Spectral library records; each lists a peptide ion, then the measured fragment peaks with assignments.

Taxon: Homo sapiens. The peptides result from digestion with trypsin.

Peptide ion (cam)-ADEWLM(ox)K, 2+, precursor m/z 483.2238
722.357/100 y5
773.384/96 y6-CH4SO
407.230/90 y3
593.308/89 y4
658.358/79 y5-CH4SO
431.151/63
723.346/57
294.149/54 y2
837.382/51 y6
373.130/45 b3
529.317/41
422.185/33
640.345/32
692.305/32
640.807/31
563.333/30
418.203/29
665.332/29
737.427/28
704.339/27 y5-H2O
410.708/27
640.380/26
410.188/26 y6-H2O++
459.551/25
775.396/25
245.101/24
757.362/24
573.254/23
535.281/23
213.123/21
468.744/21
598.320/20
311.134/20
702.338/20
417.665/20
619.776/20
687.380/20
195.149/19
404.689/19
397.141/19
516.243/18
361.682/18 y5++
555.745/18
241.072/18
244.089/18 b2
580.262/17
708.351/17
343.234/17 y3-CH4SO
611.233/17
321.178/17
712.386/17
320.672/17
404.702/17
406.675/17
640.304/17
819.359/17 y6-H2O
673.305/17
419.699/17
463.475/17
667.359/17
132.077/16
679.294/16
587.053/16
596.785/16
Confidence: 90%

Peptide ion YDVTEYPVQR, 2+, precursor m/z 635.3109
662.362/100 y5
892.453/81 y7
499.298/69 y4
791.406/54 y6
279.096/29 b2
991.524/23 y8
1106.554/12 y9
1075.580/11
638.279/9
880.419/8
461.199/7 b4-H2O
1009.474/7
303.177/7 y2
752.367/6
378.162/6 b3
446.728/6 y7++
579.332/6
608.253/5 b5
298.139/5
491.172/5
265.119/5
879.432/5
590.244/4 b5-H2O
572.284/4
312.151/4
251.100/4 a2
433.205/4
627.836/4
462.191/4
504.763/4
862.429/4
573.241/4
427.180/4
503.219/4
797.454/4
372.172/4
456.292/4
554.229/4
709.286/4
580.262/4 a5
1045.390/3
777.321/3
681.577/3
479.215/3 b4
519.246/3
286.138/3
509.238/3
286.151/3 y2-NH3
1046.409/3
530.253/3
916.359/3
387.195/3 y6-H2O++
813.372/3
402.248/3 y3
866.393/3
294.116/3
363.114/3
492.709/3
243.122/3
487.262/3 y8-H2O++
955.551/3
752.352/3
792.425/3
244.005/3
Confidence: 99%

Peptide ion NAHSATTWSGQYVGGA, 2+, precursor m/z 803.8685
1141.500/100 b11
652.786/100 b12++
1304.565/64 b12
466.228/47 y5
571.254/47 b11++
582.261/44 b6
515.738/41
869.391/41 b8
851.374/33 b8-H2O
957.428/32
683.311/32 b7
738.339/30 y8
643.783/27 b12-H2O++
638.793/26
702.824/26 b13++ isotope
938.410/22 b9-H2O
956.420/22 b9
644.273/22 b12-NH3++
702.325/21 b13++
304.170/21
479.218/20
481.216/20 b5
693.813/18 b13-NH3++
665.308/17 b7-H2O
635.279/16
651.304/16 y7
1403.643/15 b13
688.321/14
730.826/14 b14++
594.290/14 y6
303.165/14 y4
498.720/13 b10-H2O++ isotope
841.394/13 a8
1013.440/13 b10
794.855/12 precursor-H2O++
537.739/12
785.857/12
498.216/12 b10-H2O++
1113.507/11 a11
550.243/10
436.180/10 internal-SGQY
684.305/10
630.273/10
562.754/10
463.206/10 b5-H2O
562.741/10 b11-NH3++
641.290/10
564.252/10 b6-H2O
648.293/10
609.769/10
825.387/10
410.177/10 b4
721.826/10 b14-H2O++
666.298/9
751.332/9
557.759/9
478.710/9 b9++
235.146/9
647.284/8
647.305/8
535.242/8
554.257/8
577.255/8 y6-NH3
579.761/8
Confidence: 99%

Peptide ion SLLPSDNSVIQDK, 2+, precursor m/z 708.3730
1102.537/100 y10
551.772/72 y10++
932.508/63
831.455/25
591.728/19
468.248/18
373.170/18 y3-NH3
933.492/17
1045.591/16
355.162/16
608.815/15
503.281/12 y4
695.330/12
713.350/11
1006.493/11
602.385/11
1146.626/10
698.857/10
608.314/9 y11++
467.251/9
556.348/9
414.158/9 internal-PSDN
560.232/9
590.268/9
1167.500/8
390.197/8 y3
1167.531/8
525.266/8
315.212/8
201.125/7 b2
1005.479/7 y9
918.459/7 y8
1215.630/7 y11
602.351/7 y5
1185.533/7
543.257/7 y10-NH3++
803.432/7 y7
923.442/6
759.401/6
423.220/6
369.175/6
759.421/6
967.472/6
1185.552/6
673.321/5
699.368/5 precursor-H2O++
957.444/5
756.353/5
815.442/5
543.281/5
633.279/5
921.444/5
534.737/5
300.118/5 internal-PSD
653.354/5
663.871/4
373.235/4
486.253/4 y4-NH3
599.810/4 y11-NH3++
501.194/4 internal-PSDNS
613.827/4
1147.644/4
687.393/4
503.205/4
Confidence: 99%